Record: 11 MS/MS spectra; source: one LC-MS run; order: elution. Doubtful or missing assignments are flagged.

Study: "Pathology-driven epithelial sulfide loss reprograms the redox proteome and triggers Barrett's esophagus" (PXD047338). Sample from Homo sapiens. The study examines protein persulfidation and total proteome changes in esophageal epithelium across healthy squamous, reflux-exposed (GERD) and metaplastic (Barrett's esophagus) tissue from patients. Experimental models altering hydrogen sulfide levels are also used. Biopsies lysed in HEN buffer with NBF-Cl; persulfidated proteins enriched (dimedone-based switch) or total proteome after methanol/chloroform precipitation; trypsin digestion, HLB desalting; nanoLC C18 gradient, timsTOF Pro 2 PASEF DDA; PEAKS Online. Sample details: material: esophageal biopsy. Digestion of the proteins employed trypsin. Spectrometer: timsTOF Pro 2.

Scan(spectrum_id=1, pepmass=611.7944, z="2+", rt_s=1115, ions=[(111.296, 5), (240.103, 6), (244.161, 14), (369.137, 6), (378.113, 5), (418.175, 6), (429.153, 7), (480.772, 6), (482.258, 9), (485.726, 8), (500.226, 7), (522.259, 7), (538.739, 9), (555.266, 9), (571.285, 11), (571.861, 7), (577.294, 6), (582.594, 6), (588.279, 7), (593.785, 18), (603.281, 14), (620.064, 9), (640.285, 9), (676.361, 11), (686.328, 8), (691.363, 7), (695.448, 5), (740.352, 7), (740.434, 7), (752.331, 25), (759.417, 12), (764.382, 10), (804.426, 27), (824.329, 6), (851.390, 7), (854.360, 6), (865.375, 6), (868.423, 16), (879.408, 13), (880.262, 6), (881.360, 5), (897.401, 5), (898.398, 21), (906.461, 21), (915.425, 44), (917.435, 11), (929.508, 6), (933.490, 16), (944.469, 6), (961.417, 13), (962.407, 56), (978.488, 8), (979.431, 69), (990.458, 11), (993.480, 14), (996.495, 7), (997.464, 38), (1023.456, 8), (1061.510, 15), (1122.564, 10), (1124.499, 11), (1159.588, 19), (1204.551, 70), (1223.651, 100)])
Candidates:
1. QTSM(ox)FPRDPK (prob. 99%)
PTMs: oxidation on M4
Precursor mass error: -5.7 ppm
Residues the ladder does not order: Q1-T2, F5-D8
Peak assignments: 244.161 (y2), 538.739 (b9(2+)), 603.281 (prec-NH3(2+)), 759.417 (y6), 906.461 (y7), 915.425 (b8-CH4SO), 961.417 (b8-H2O), 962.407 (b8-NH3), 979.431 (b8), 993.480 (y8)

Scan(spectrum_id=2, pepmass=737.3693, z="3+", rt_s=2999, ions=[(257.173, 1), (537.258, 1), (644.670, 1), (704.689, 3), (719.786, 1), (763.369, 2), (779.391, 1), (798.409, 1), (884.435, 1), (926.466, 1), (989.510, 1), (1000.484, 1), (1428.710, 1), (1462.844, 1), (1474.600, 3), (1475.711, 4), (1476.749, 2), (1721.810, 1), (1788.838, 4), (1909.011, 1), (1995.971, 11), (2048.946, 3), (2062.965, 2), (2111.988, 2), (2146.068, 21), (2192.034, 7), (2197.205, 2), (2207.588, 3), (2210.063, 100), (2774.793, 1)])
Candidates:
1. VDAENRLQTM(ox)KEELDFQK (prob. 90%)
PTMs: oxidation on M10
Precursor mass error: +7.9 ppm
Residues the ladder does not order: V1-D2, A3-L7, T9-E12, E13-D15, F16-K18
Peak assignments: 779.391 (y6), 798.409 (b7), 926.466 (b8), 1788.838 (b15), 1995.971 (y16), 2210.063 (prec)

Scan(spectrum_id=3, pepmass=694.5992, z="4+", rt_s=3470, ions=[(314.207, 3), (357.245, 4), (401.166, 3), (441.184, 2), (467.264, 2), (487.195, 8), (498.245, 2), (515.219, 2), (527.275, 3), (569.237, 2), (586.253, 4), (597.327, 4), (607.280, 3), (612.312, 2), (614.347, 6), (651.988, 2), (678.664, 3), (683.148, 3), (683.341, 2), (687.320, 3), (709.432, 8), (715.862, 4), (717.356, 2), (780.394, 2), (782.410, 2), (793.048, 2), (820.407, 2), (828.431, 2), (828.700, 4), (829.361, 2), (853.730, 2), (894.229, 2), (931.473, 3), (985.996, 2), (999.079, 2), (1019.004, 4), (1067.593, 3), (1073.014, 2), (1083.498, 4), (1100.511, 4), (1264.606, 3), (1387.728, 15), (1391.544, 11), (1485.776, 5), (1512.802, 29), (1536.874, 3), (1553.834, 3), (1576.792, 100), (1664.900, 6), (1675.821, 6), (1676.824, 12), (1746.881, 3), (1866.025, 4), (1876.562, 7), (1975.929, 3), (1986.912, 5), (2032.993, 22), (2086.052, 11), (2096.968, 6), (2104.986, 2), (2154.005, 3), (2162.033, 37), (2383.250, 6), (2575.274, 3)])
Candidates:
1. SLLSNVEGDNAVPM(ox)QHNNRPTQPLK (prob. 90%)
PTMs: oxidation on M14
Precursor mass error: -3.3 ppm
Residues the ladder does not order: S1-L2, S4-V6, G8-N10, P13-H16, N17-Q22, P23-K25
Peak assignments: 314.207 (b3), 357.245 (y3), 401.166 (int VEGD), 597.327 (b6-NH3), 614.347 (b6), 780.394 (y13-NH3(2+)), 782.410 (b8-H2O), 1067.593 (y9), 1073.014 (y19-NH3(2+)), 1083.498 (b11-NH3), 1100.511 (b11), 1512.802 (y13-CH4SO), 1576.792 (y13), 1746.881 (y15), 2032.993 (y18), 2162.033 (y19), 2575.274 (y23)

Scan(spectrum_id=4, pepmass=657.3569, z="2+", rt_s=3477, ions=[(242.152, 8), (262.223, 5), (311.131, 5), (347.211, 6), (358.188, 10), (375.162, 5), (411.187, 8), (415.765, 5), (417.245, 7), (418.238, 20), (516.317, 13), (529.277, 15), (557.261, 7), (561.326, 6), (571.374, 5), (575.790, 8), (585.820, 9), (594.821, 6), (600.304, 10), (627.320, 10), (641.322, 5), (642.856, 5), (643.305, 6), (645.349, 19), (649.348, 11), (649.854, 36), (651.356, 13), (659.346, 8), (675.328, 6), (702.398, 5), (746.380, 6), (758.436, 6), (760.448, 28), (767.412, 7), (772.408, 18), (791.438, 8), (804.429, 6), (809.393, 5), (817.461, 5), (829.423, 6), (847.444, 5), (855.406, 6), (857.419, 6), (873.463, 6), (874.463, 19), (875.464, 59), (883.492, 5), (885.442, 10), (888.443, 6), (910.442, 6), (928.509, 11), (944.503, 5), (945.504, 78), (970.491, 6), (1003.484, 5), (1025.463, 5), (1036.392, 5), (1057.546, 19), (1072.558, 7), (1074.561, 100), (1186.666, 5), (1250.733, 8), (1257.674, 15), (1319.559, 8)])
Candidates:
1. AGLQADLEVAAQK (prob. 90%)
PTMs: none
Precursor mass error: +0.4 ppm
Residues the ladder does not order: A1-L3, A10-K13
Peak assignments: 242.152 (b3), 417.245 (y4), 516.317 (y5), 645.349 (y6), 758.436 (y7), 873.463 (y8), 944.503 (y9), 1072.558 (y10)

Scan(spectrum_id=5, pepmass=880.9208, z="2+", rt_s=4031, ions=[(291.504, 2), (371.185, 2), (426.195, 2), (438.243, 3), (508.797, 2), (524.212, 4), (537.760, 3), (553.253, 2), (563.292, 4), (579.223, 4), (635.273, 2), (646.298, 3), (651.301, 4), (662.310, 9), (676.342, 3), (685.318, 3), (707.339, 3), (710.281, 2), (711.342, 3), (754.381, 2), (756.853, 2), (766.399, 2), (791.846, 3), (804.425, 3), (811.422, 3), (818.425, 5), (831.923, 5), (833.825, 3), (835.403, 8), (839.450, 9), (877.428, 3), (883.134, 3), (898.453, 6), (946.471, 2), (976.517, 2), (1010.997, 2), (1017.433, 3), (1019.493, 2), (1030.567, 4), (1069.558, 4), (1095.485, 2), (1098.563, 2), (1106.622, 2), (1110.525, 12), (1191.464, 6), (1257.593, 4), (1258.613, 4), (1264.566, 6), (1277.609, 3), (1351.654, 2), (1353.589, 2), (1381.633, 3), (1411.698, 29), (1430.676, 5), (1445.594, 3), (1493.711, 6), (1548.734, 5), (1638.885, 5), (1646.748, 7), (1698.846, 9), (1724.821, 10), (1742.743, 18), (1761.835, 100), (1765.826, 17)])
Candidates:
1. FTTPGFPDSPYPAHAR (prob. 90%)
PTMs: none
Precursor mass error: -2.7 ppm
Residues the ladder does not order: F1-T2, P4-G5, P7-D8, P10-R16
Peak assignments: 651.301 (b6), 756.853 (y14(2+)), 811.422 (y7), 898.453 (y8), 1110.525 (y10), 1257.593 (y11), 1411.698 (y13)

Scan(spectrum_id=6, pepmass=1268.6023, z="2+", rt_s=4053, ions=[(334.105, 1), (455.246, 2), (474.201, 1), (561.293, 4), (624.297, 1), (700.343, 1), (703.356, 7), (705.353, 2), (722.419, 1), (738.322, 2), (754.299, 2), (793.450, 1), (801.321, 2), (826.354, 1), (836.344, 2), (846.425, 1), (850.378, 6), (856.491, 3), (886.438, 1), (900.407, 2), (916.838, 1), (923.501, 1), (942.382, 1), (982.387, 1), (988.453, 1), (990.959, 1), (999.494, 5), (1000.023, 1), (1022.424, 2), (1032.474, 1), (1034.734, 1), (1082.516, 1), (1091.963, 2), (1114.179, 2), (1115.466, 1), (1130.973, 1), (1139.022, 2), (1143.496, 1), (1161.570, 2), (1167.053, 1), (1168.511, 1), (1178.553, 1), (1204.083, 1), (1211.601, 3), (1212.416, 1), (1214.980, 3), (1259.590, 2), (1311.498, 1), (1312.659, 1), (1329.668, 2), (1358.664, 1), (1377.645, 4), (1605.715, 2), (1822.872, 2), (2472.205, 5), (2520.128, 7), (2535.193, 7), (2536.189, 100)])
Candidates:
1. FIIGESQAGEQPTQTVM(ox)PGQVM(ox)R (prob. 60%)
Peak assignments: 703.356 (y6), 846.425 (b8), 850.378 (y7), 886.438 (b9-NH3), 1032.474 (b10), 1178.553 (y10), 1259.590 (prec-H2O(2+)), 1312.659 (y12-CH4SO), 1358.664 (b13), 2536.189 (prec)

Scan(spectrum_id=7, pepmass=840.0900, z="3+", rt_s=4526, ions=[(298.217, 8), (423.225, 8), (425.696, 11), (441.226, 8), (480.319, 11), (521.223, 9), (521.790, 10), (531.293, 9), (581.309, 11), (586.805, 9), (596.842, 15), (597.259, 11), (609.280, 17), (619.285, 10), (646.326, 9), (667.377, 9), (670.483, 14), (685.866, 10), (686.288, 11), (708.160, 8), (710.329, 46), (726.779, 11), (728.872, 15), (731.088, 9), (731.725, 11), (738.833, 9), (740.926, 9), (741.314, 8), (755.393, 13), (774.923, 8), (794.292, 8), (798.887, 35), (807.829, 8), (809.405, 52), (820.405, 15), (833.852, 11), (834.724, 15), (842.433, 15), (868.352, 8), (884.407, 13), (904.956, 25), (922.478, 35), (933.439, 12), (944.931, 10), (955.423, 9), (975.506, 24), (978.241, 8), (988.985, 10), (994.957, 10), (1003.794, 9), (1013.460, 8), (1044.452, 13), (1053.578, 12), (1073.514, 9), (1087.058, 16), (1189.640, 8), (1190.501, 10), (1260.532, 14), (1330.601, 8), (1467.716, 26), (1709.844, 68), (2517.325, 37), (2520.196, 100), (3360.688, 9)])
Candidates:
1. RIPIHNEDITYDELVLM(ox)M(ox)QR (prob. 90%)
PTMs: oxidation on M17 and oxidation on M18
Precursor mass error: +5.0 ppm
Residues the ladder does not order: R1-D8, I9-T10, Y11-D12, M17-R20
Peak assignments: 521.223 (int YDEL), 586.805 (b10-NH3(2+)), 597.259 (y4), 710.329 (y5), 798.887 (b13(2+)), 809.405 (y6), 904.956 (b15(2+)), 922.478 (y7), 975.506 (b8), 1189.640 (b10), 1467.716 (b12), 1709.844 (b14)

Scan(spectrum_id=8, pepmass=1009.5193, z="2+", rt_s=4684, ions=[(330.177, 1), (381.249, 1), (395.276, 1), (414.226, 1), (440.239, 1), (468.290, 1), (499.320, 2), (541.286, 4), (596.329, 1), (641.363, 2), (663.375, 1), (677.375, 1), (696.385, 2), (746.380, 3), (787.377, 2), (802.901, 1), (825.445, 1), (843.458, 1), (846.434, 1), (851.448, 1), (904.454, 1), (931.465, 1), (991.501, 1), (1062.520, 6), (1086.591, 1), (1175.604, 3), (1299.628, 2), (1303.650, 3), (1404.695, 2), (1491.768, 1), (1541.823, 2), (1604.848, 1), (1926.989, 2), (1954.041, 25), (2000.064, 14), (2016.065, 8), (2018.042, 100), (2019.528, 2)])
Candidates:
1. LAQTLSTQLFQM(ox)VHTQR (prob. 90%)
PTMs: oxidation on M12
Precursor mass error: -8.6 ppm
Residues the ladder does not order: L1-T4, F10-Q11, M12-V13, H14-R17
Peak assignments: 541.286 (y4), 596.329 (b6-H2O), 746.380 (y12(2+)), 787.377 (y6), 802.901 (y13(2+)), 825.445 (b8-H2O), 843.458 (b8), 851.448 (y7-CH4SO), 1062.520 (y8), 1086.591 (b10-NH3), 1175.604 (y9), 1303.650 (y10), 1404.695 (y11), 1604.848 (y13), 2018.042 (prec)

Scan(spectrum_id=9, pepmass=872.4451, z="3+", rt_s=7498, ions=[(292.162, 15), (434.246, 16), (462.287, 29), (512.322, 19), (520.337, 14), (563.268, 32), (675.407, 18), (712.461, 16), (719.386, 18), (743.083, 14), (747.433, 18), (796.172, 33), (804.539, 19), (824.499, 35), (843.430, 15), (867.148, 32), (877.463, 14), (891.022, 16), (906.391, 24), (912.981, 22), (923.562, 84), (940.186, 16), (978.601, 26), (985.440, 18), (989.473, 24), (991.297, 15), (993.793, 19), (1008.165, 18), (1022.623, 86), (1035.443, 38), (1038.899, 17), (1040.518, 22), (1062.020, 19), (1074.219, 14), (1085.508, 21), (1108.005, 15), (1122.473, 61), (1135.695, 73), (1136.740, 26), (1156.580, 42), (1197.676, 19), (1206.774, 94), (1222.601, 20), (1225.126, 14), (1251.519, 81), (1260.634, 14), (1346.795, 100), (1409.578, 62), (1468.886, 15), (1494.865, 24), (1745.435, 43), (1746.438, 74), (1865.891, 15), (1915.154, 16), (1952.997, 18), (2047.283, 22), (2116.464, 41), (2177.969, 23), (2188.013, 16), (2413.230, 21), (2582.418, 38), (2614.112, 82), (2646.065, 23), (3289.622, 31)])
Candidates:
1. KQFPPILVVLASAESEDEVEEASK (prob. 90%)
PTMs: none
Precursor mass error: -9.3 ppm
Residues the ladder does not order: K1-L7, S12-A13, E18-V19, E20-K24
Peak assignments: 462.287 (b8(2+)), 563.268 (y5), 747.433 (b14(2+)), 824.499 (b7), 906.391 (y8), 912.981 (b17(2+)), 923.562 (b8), 1022.623 (b9), 1035.443 (y9), 1122.473 (y10), 1135.695 (b10), 1206.774 (b11), 1251.519 (y11), 1346.795 (b13-H2O), 1409.578 (y13)

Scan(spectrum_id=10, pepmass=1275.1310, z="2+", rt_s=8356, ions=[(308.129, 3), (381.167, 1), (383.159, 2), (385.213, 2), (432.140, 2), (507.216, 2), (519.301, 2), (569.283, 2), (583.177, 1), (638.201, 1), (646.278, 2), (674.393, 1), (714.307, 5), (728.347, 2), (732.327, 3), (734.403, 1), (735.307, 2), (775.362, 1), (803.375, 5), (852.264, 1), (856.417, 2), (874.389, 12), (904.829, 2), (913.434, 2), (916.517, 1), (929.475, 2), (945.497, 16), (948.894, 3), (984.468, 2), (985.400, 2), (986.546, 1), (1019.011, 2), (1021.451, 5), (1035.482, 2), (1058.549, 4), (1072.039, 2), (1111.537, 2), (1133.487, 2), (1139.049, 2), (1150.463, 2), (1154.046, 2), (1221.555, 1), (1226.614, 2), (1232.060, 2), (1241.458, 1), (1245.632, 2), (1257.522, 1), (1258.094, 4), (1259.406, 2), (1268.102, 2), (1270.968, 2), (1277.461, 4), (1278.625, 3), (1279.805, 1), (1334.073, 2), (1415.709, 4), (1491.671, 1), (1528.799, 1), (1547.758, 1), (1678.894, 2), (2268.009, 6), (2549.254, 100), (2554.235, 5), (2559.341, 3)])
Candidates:
1. ELAAEM(ox)AAAFLNENLPESIFGAPK (prob. 90%)
PTMs: oxidation on M6
Precursor mass error: -1.8 ppm
Residues the ladder does not order: E1-A4, E5-A7, N12-N14, P16-I19, F20-K24
Peak assignments: 385.213 (b4), 519.301 (y5), 714.307 (b7-H2O), 732.327 (b7), 775.362 (a8), 803.375 (b8), 874.389 (b9), 945.497 (y9), 1021.451 (b10), 1415.709 (y13), 1491.671 (b14), 1528.799 (y14), 2549.254 (prec)

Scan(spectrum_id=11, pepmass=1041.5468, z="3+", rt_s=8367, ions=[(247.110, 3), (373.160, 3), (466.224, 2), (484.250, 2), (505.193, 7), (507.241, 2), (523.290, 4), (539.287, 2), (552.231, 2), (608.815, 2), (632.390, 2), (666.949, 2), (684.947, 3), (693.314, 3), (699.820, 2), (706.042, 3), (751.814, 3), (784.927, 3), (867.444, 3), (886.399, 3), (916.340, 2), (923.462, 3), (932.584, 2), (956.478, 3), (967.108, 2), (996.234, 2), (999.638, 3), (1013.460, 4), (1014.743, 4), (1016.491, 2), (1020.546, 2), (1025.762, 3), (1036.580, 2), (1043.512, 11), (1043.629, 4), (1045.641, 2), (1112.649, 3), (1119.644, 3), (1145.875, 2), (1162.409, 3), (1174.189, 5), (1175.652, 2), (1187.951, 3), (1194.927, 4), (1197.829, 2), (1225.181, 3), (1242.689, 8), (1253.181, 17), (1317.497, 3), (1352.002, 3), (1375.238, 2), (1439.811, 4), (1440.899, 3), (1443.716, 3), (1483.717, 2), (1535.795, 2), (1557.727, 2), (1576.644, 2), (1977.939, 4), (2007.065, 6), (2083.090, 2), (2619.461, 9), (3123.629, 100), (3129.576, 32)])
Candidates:
1. M(ox)VEEIGVELVVLDLPDLPEDKLAQSVQK (prob. 60%)
Peak assignments: 247.110 (b2), 505.193 (b4), 1016.491 (b9), 1242.689 (y11), 1253.181 (y23(2+))